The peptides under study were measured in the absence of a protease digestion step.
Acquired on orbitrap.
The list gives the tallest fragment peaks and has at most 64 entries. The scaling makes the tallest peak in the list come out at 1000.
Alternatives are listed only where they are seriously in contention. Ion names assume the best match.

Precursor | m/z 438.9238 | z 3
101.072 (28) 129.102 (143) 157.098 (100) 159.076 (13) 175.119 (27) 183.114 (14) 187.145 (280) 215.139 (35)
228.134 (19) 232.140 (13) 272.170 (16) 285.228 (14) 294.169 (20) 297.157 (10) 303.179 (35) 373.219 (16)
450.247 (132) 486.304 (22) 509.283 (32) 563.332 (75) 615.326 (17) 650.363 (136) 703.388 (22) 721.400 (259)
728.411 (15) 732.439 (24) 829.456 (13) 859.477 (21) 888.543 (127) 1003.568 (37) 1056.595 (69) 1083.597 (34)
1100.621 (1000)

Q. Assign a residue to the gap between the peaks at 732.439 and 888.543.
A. Spacing 156.104 -> arginine (R), residue mass 156.101.

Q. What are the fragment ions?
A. y_1 at 175.119, y_2 at 272.170, y_3 at 373.219, y_4 at 486.304, y_6 at 732.439, y_7 at 888.543, y_8 at 1003.568, y_9 at 1100.621, b_2 at 215.139, b_7 at 829.456, y_9-NH3 at 1083.597, a_2 at 187.145, internal PDRFV at 615.326, internal PDRFVI at 728.411

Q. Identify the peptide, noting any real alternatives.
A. TLPDRFVITPR, 99%
Another precursor seems to contribute: GVASLFAGR (2+), giving b_2 at 157.098, b_3 at 228.134, y_2 at 232.140, y_3 at 303.179, y_4 at 450.247, y_5 at 563.332, y_6 at 650.363, y_7 at 721.400